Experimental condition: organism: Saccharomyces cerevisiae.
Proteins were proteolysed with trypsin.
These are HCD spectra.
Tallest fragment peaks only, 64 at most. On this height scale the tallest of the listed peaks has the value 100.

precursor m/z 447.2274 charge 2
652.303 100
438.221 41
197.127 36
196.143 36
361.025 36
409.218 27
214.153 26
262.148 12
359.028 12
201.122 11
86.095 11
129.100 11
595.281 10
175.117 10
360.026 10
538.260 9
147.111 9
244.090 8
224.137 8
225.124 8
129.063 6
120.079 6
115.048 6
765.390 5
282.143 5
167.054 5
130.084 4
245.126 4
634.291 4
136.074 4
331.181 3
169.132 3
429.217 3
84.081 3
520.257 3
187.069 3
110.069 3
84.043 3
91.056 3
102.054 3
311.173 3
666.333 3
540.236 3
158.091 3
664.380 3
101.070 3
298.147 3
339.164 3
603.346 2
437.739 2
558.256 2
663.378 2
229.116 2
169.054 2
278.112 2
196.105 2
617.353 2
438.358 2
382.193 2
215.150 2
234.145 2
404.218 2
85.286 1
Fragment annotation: 175.117 (y1); 262.148 (y2); 409.218 (y3); 538.260 (y4); 595.281 (y5); 298.147 (y5^2+); 652.303 (y6); 765.390 (y7); 158.091 (y1-NH3); 245.126 (y2-NH3); 520.257 (y4-H2O); 634.291 (y6-H2O); 224.137 (b2-H2O); 225.124 (b2-NH3); 282.143 (b3-NH3); 339.164 (b4-NH3); 101.070 (a1); 214.153 (a2); 438.221 (precursor-H2O^2+); 115.048 (internal-GG); 187.069 (internal-GE); 244.090 (internal-GGE); 84.043 (E-H2O immonium); 86.095 (L/I immonium); 102.054 (E immonium); 120.079 (F immonium)
Top candidate: QIGGEFSR
Certainty: 0.99
Formula: C38H60N12O13
Theoretical neutral mass: 892.4403 Da
Precursor mass error: -0.0 ppm
Bond coverage: 7 of 7
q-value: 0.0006
Neutral mass: 892.440 Da